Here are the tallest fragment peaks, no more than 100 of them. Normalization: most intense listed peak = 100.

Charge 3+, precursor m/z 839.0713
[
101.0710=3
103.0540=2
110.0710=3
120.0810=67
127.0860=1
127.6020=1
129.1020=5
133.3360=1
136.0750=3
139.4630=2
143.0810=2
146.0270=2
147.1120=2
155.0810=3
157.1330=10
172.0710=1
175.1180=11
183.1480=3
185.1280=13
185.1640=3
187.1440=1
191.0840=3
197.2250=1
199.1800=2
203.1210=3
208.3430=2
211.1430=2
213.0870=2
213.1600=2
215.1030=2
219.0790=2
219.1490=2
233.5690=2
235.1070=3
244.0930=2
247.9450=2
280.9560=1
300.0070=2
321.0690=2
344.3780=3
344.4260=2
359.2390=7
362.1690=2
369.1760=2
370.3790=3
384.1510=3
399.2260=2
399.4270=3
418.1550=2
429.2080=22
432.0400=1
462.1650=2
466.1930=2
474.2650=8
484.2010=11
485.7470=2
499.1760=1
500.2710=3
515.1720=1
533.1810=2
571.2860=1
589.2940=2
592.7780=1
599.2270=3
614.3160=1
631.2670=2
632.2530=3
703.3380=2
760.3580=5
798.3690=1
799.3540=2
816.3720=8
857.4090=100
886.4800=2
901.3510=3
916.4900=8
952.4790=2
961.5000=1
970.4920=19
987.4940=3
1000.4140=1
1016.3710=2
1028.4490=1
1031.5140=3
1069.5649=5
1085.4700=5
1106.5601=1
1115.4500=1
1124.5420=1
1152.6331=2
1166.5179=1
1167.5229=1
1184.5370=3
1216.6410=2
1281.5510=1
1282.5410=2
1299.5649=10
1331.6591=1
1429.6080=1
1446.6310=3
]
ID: AIVDTNSDPDGVDFVIPGNDDAIR (very high)
PTMs: none
Monoisotopic mass: 2514.1874 Da
Mass error: +1.8 ppm
Matched intensity: 76%
From protein: Small ribosomal subunit protein uS2 (rpsB, P0A7V2)
Residues: 185-208
Measured neutral mass: 2514.192 Da
Specificity: one end was not made by the enzyme
Order not fixed by the main ion series: A1-I2, V3-D4, S7-D8, P9-D10, A22-I23
What each peak is: 120.0810: imm(F) | 127.0860: internal PG-CO | 155.0810: internal PG | 157.1330: a2 | 172.0710: internal GN | 175.1180: y1 | 183.1480: internal IP-CO | 185.1280: b2 | 185.1640: internal IV-CO | 211.1430: internal IP | 213.0870: internal DP | 213.1600: internal IV | 215.1030: internal VD | 359.2390: y3 | 362.1690: internal VDF | 369.1760: internal PDGV | 384.1510: internal PGND | 399.2260: b4 | 418.1550: internal DTNS | 429.2080: y8++ | 474.2650: y4 | 484.2010: internal PDGVD | 485.7470: y9++ | 499.1760: internal PGNDD | 500.2710: b5 | 571.2860: y5-H2O | 589.2940: y5 | 614.3160: b6 | 631.2670: internal PDGVDF | 703.3380: y6 | 760.3580: y7 | 798.3690: b8-H2O | 799.3540: b8-NH3 | 816.3720: b8 | 857.4090: y8 | 952.4790: y9-H2O | 970.4920: y9 | 1028.4490: b10 | 1069.5649: y10 | 1085.4700: b11 | 1166.5179: b12-H2O | 1167.5229: b12-NH3 | 1184.5370: b12 | 1216.6410: y11 | 1281.5510: b13-H2O | 1282.5410: b13-NH3 | 1299.5649: b13 | 1331.6591: y12 | 1429.6080: b14-NH3 | 1446.6310: b14

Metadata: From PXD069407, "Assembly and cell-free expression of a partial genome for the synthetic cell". Experimental condition: material: cell-free expression reaction (PURE system); time: 16 h at 37 °C; extract: tryptic digest. The peptides come from proteins digested with trypsin. The peptides were measured on Q Exactive.